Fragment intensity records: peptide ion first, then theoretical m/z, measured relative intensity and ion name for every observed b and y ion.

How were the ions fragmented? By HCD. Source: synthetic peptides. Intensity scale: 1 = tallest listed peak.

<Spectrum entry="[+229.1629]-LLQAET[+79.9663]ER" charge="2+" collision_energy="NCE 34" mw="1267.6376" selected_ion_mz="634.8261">
<mzs>175.119 304.162 343.254 456.338 584.397 655.434 784.477</mzs>
<intensities>1.00 0.80 0.63 0.35 0.53 0.35 0.37</intensities>
<assignment>"y1" "y2" "b1" "b2" "b3" "b4" "b5"</assignment>
</Spectrum>

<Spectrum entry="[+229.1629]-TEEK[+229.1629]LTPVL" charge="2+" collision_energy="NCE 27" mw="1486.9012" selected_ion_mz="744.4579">
<mzs>328.223 331.218 429.271 460.260 473.784 530.326 580.850 589.303 629.376 678.911 899.613 946.561 1028.655 1059.645 1157.698 1160.693</mzs>
<intensities>0.23 0.03 0.04 0.05 0.06 0.17 1.00 0.05 0.03 0.77 0.04 0.01 0.03 0.04 0.02 0.14</intensities>
<assignment>"y3" "b1" "y4" "b2" "b4 2+" "b5 2+" "b6 2+" "b3" "b7 2+" "b8 2+" "y6" "b4" "y7" "b5" "y8" "b6"</assignment>
</Spectrum>

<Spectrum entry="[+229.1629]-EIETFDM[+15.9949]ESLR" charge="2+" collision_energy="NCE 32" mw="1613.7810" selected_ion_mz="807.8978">
<mzs>175.119 288.203 359.213 375.235 472.297 504.278 601.339 651.313 702.387 766.340 849.456 913.408 964.482 1014.456 1111.518 1143.499 1240.561 1256.583 1327.593 1440.677</mzs>
<intensities>0.42 0.07 0.66 0.34 0.30 0.09 0.43 0.28 0.28 0.02 0.22 0.03 1.00 0.06 0.03 0.05 0.05 0.07 0.04 0.02</intensities>
<assignment>"y1" "y2" "b1" "y3" "b2" "y4" "b3" "y5" "b4" "y6" "b5" "y7" "b6" "y8" "b7" "y9" "b8" "y10" "b9" "b10"</assignment>
</Spectrum>

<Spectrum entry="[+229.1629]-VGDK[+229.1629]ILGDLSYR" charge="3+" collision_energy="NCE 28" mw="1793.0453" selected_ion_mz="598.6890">
<mzs>175.119 329.239 338.182 429.776 486.318 501.287 538.298 542.860 571.371 628.884 647.390 685.426 710.347 728.942 733.414 810.474 823.431</mzs>
<intensities>0.15 0.05 0.02 0.06 0.13 0.28 0.61 0.08 0.02 1.00 0.35 0.11 0.04 0.19 0.08 0.08 0.05</intensities>
<assignment>"y1" "b1" "y2" "b4 2+" "b5 2+" "b3" "y4" "b6 2+" "b7 2+" "b8 2+" "y9 2+" "b9 2+" "y6" "b10 2+" "y11 2+" "b11 2+" "y7"</assignment>
</Spectrum>

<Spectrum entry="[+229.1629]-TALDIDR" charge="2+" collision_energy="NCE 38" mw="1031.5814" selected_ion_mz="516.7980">
<mzs>175.119 290.146 331.218 402.255 403.230 515.339 518.257 630.366 702.378 743.450 858.477</mzs>
<intensities>1.00 0.05 0.13 0.19 0.66 0.15 0.04 0.83 0.08 0.06 0.20</intensities>
<assignment>"y1" "y2" "b1" "b2" "y3" "b3" "y4" "b4" "y6" "b5" "b6"</assignment>
</Spectrum>

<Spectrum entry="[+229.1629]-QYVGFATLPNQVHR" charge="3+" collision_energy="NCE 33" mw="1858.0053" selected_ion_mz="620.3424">
<mzs>120.081 175.119 312.178 327.178 358.229 375.704 411.246 432.246 521.292 539.305 653.348 677.382 750.401 751.399 824.450 863.485 895.488 964.532 996.535 1035.569</mzs>
<intensities>0.28 0.15 0.05 0.02 0.05 0.32 0.06 0.05 0.11 0.06 0.10 0.42 1.00 0.41 0.20 0.08 0.16 0.09 0.16 0.03</intensities>
<assignment>"imm F" "y1" "y2" "y5 2+" "b1" "y6 2+" "y3" "y7 2+" "b2" "y4" "y5" "b4" "y6" "y13 2+" "b5" "y7" "b6" "y8" "b7" "y9"</assignment>
</Spectrum>

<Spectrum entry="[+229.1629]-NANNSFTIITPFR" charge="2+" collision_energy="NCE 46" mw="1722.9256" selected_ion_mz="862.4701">
<mzs>175.119 344.213 415.250 419.240 520.288 529.293 598.327 633.372 643.336 730.368 746.456 847.504 877.437 978.484 994.572 1081.604 1091.568 1195.647</mzs>
<intensities>1.00 0.72 0.27 0.28 0.10 0.35 0.05 0.07 0.40 0.37 0.04 0.03 0.24 0.21 0.02 0.02 0.04 0.02</intensities>
<assignment>"y1" "b1" "b2" "y3" "y4" "b3" "y10 2+" "y5" "b4" "b5" "y6" "y7" "b6" "b7" "y8" "y9" "b8" "y10"</assignment>
</Spectrum>

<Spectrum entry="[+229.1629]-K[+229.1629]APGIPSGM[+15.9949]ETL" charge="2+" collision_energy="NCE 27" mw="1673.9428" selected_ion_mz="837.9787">
<mzs>132.102 233.150 362.192 509.228 511.842 555.358 566.249 583.869 587.428 653.281 657.386 658.465 721.908 750.334 755.518 772.431 812.539 863.418 925.624 1017.492 1088.529 1109.708 1166.730</mzs>
<intensities>0.04 0.11 0.04 0.03 0.07 0.20 0.03 0.18 0.38 0.01 0.33 0.55 0.69 0.81 0.01 0.61 0.13 0.02 1.00 0.10 0.03 0.04 0.03</intensities>
<assignment>"y1" "y2" "y3" "y4" "b6 2+" "b7 2+" "y5" "b8 2+" "b1" "y6" "b9 2+" "b2" "b10 2+" "y7" "b3" "b11 2+" "b4" "y8" "b5" "y10" "y11" "b7" "b8"</assignment>
</Spectrum>

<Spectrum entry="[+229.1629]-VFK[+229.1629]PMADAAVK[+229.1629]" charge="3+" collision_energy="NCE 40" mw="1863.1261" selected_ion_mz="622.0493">
<mzs>329.239 376.276 417.286 475.344 476.307 531.333 546.381 566.851 617.418 624.365 659.883 694.920 695.402 732.445 744.936 768.455 803.482 833.565 934.523 1031.576 1247.722</mzs>
<intensities>0.50 1.00 0.40 0.32 0.23 0.21 0.32 0.09 0.59 0.99 0.29 0.09 0.33 0.17 0.10 0.15 0.15 0.13 0.06 0.45 0.06</intensities>
<assignment>"b1" "y1" "b3 2+" "y2" "b2" "b5 2+" "y3" "b6 2+" "y4" "b7 2+" "b8 2+" "y9 2+" "b9 2+" "y5" "b10 2+" "y10 2+" "y6" "b3" "y7" "y8" "b7"</assignment>
</Spectrum>

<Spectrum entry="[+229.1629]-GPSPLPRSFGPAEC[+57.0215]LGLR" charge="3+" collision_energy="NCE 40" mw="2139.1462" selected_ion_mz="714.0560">
<mzs>175.119 287.192 288.203 345.224 458.239 458.309 467.787 471.276 486.750 511.303 613.348 618.339 681.413 697.393 730.377 747.382 761.914 818.419 835.446 841.930 878.962 898.472 915.472 926.982 927.488 972.493 983.525 1119.562 1206.594</mzs>
<intensities>1.00 0.37 0.09 0.10 0.05 0.12 0.16 0.94 0.03 0.03 0.29 0.46 0.71 0.27 0.14 0.14 0.55 0.16 0.16 0.28 0.05 0.13 0.41 0.21 0.37 0.44 0.30 0.27 0.50</intensities>
<assignment>"y1" "b1" "y2" "y3" "y8 2+" "y4" "b7 2+" "b3" "y9 2+" "b8 2+" "b10 2+" "y5" "b5" "b12 2+" "y13 2+" "y6" "b13 2+" "y7" "y15 2+" "b14 2+" "y16 2+" "b15 2+" "y8" "b16 2+" "y17 2+" "y9" "b17 2+" "y10" "y11"</assignment>
</Spectrum>

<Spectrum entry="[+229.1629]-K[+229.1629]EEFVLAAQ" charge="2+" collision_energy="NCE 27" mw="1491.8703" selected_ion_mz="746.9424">
<mzs>147.076 218.114 289.151 402.235 496.794 546.329 602.871 638.389 673.908 716.471 845.513 992.582 1091.650 1204.734 1275.771 1346.808</mzs>
<intensities>0.14 0.12 0.04 0.04 0.06 0.25 0.57 1.00 0.84 0.01 0.01 0.02 0.06 0.05 0.04 0.03</intensities>
<assignment>"y1" "y2" "y3" "y4" "b4 2+" "b5 2+" "b6 2+" "b7 2+" "b8 2+" "b2" "b3" "b4" "b5" "b6" "b7" "b8"</assignment>
</Spectrum>

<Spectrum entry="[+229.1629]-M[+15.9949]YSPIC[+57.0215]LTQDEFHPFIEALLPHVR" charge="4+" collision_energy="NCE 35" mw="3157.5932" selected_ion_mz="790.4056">
<mzs>175.119 206.127 254.653 274.187 377.206 411.246 508.299 540.269 621.383 627.301 646.380 714.909 724.354 734.467 788.443 805.504 837.438 852.965 910.478 934.547 974.507 997.468 1025.031 1047.631 1081.573 1110.552 1161.589 1177.555 1194.699 1213.074 1291.752 1428.811 1575.879 1730.797</mzs>
<intensities>0.14 0.02 0.09 0.05 0.11 0.05 0.75 0.13 0.18 0.68 0.02 0.05 0.02 0.12 0.03 0.17 0.55 0.03 0.07 0.20 0.05 0.19 0.17 0.11 0.08 0.04 0.06 0.04 0.09 0.03 1.00 0.08 0.03 0.01</intensities>
<assignment>"y1" "y3 2+" "y4 2+" "y2" "b1" "y3" "y4" "b2" "y5" "b3" "y11 2+" "y12 2+" "b4" "y6" "y13 2+" "y7" "b5" "y14 2+" "y15 2+" "y8" "y16 2+" "b6" "y17 2+" "y9" "y18 2+" "b7" "y19 2+" "b17 2+" "y10" "b18 2+" "y11" "y12" "y13" "b12"</assignment>
</Spectrum>

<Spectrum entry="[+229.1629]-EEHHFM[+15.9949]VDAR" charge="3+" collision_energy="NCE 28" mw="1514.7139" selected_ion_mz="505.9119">
<mzs>175.119 246.156 359.213 377.681 381.690 446.211 455.224 460.251 488.255 514.740 528.742 578.276 607.287 625.314 635.790 754.355 762.373</mzs>
<intensities>0.22 1.00 0.04 0.04 0.35 0.22 0.22 0.07 0.44 0.11 0.11 0.03 0.11 0.56 0.77 0.18 0.10</intensities>
<assignment>"y1" "y2" "b1" "y6 2+" "b4 2+" "y7 2+" "b5 2+" "y4" "b2" "y8 2+" "b6 2+" "b7 2+" "y5" "b3" "b8 2+" "y6" "b4"</assignment>
</Spectrum>

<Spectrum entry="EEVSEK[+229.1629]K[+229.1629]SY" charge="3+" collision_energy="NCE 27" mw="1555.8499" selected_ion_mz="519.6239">
<mzs>182.081 259.092 269.113 358.161 492.318 556.839 600.355 626.371 644.879 649.890 688.395 714.411</mzs>
<intensities>0.08 0.14 0.11 0.02 0.24 0.19 1.00 0.22 0.06 0.53 0.01 0.05</intensities>
<assignment>"y1" "b2" "y2" "b3" "y4 2+" "y5 2+" "y6 2+" "y3" "b7 2+" "y7 2+" "b8 2+" "y8 2+"</assignment>
</Spectrum>